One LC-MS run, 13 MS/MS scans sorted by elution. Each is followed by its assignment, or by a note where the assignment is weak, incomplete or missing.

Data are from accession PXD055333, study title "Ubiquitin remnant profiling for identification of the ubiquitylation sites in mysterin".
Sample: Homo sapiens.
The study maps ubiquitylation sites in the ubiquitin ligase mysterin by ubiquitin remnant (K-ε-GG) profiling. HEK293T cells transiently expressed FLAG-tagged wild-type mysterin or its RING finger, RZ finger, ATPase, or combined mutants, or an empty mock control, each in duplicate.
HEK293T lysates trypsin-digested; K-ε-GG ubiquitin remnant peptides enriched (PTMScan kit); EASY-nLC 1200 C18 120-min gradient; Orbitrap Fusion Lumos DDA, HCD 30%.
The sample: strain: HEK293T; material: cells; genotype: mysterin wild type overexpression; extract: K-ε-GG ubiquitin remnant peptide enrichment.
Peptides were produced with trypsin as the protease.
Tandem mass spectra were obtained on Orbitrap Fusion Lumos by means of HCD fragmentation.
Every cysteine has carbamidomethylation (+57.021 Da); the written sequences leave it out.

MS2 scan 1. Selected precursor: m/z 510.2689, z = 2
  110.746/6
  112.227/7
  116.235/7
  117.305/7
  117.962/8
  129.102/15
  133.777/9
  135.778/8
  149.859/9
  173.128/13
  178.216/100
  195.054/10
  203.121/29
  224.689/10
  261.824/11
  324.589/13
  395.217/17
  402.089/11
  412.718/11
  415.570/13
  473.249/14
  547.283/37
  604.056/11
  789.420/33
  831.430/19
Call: MVK(+114.04)GSIDR
ID confidence: 25%
Could also be: none close
Observed mass: 1018.523 Da
Annotation: 203.121 a2; 395.217 y6^2+; 473.249 b3; 547.283 y5; 789.420 y6

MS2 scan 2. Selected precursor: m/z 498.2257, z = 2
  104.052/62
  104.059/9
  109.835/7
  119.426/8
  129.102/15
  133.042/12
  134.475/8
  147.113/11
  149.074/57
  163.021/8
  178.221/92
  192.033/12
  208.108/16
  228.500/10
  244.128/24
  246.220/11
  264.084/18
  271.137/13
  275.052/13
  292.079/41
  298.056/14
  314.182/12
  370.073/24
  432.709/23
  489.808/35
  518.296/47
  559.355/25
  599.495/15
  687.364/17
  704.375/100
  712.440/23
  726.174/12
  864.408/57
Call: not identified
Observed mass: 994.437 Da

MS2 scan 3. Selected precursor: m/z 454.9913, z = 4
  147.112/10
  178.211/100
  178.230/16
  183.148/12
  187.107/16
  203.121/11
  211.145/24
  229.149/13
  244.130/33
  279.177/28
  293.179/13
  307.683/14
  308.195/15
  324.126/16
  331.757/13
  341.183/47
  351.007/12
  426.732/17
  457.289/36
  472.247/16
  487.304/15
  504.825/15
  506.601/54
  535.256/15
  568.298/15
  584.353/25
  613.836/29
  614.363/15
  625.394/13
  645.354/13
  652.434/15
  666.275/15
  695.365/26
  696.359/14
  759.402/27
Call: GK(+114.04)GAYQDRDKPAQIR
ID confidence: 70%
Could also be: none close
Observed mass: 1815.936 Da
Annotation: 341.183 int. DKP; 487.304 y4; 506.601 y13^3+; 584.353 y5; 613.836 y10^2+; 695.365 y11^2+; 759.402 y13^2+

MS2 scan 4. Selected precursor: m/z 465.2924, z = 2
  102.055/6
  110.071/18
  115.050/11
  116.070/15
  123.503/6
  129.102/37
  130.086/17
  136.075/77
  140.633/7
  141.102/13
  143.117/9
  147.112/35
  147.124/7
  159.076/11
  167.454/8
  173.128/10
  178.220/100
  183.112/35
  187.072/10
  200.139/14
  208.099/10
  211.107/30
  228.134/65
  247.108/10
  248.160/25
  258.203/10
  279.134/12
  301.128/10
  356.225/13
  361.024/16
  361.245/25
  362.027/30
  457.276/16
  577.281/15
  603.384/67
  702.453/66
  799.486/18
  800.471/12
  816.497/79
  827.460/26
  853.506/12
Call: LNVK(+114.04)LTK
ID confidence: 98%
Could also be: none close
Intensity explained: 47%; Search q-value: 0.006; Observed mass: 928.570 Da
Annotation: 129.102 y1-18; 130.086 y1-17; 147.112 y1; 200.139 a2; 211.107 b2-17; 228.134 b2; 248.160 y2; 361.245 y3; 457.276 int. K(+114.04)LT; 603.384 y4; 702.453 y5; 816.497 y6

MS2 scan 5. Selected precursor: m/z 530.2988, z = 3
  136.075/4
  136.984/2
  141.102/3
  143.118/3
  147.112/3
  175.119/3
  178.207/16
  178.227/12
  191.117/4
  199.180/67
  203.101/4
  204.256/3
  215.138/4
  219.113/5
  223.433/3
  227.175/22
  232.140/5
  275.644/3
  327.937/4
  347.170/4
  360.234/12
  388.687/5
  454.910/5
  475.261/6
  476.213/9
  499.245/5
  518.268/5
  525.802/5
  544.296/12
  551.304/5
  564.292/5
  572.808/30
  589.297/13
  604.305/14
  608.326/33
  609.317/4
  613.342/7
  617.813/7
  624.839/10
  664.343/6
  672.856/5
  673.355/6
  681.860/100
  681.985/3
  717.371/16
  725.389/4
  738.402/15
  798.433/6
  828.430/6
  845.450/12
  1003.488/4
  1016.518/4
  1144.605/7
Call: no confident match
Observed mass: 1587.875 Da

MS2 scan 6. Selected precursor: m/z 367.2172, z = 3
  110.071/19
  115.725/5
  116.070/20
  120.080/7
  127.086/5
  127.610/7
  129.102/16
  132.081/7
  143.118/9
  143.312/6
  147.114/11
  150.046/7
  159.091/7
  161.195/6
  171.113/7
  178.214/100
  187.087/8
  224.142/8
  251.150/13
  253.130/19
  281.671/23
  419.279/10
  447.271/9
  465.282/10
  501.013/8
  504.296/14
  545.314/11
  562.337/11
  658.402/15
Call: no peptide assigned
Observed mass: 1098.630 Da

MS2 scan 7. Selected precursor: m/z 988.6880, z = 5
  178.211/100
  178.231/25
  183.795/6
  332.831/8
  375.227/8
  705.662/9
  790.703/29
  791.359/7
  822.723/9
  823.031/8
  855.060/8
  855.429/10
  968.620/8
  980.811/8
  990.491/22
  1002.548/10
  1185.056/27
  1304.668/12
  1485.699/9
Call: no peptide assigned
Observed mass: 4938.404 Da

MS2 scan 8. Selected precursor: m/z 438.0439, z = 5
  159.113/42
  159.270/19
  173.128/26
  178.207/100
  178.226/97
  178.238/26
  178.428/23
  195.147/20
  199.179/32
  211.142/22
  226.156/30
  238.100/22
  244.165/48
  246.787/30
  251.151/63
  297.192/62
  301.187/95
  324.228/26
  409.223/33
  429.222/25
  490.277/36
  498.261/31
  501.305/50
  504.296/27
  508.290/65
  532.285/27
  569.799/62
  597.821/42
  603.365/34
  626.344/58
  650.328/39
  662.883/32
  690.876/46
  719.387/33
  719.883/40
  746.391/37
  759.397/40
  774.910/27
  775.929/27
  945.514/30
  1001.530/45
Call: unassigned
Observed mass: 2185.183 Da

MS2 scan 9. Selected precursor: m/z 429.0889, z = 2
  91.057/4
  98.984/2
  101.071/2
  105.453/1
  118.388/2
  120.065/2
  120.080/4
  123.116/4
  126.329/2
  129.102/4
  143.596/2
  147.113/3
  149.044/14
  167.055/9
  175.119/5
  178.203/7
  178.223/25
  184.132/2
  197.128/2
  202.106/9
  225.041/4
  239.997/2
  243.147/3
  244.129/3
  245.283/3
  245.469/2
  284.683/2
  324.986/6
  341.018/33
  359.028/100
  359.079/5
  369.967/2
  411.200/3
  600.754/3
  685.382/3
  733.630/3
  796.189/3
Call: not identified
Observed mass: 856.163 Da

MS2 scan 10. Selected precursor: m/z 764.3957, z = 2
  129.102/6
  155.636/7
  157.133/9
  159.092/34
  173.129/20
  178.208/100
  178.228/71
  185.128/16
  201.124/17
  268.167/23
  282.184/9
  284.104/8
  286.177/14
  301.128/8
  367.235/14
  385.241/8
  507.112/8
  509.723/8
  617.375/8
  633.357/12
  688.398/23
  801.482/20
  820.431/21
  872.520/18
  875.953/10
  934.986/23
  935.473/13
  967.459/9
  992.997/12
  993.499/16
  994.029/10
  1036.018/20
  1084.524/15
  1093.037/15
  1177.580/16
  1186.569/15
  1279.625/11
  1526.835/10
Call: no reliable match
Observed mass: 1526.777 Da

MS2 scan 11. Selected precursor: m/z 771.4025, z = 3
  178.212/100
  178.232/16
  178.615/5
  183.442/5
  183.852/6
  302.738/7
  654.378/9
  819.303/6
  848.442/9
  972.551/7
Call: unidentified
Observed mass: 2311.186 Da

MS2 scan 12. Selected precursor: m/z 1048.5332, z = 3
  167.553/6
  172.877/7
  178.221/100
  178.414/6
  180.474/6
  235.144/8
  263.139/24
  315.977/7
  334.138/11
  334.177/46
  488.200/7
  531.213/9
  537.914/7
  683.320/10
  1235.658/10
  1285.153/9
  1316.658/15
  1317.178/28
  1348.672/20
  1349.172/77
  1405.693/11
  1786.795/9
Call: none found
Observed mass: 3142.578 Da

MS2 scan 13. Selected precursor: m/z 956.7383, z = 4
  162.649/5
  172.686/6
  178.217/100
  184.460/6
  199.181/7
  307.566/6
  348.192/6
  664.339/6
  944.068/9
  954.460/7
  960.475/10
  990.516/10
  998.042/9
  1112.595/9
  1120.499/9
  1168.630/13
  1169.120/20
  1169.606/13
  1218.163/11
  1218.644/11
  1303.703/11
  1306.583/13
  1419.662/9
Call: no peptide assigned
Observed mass: 3822.924 Da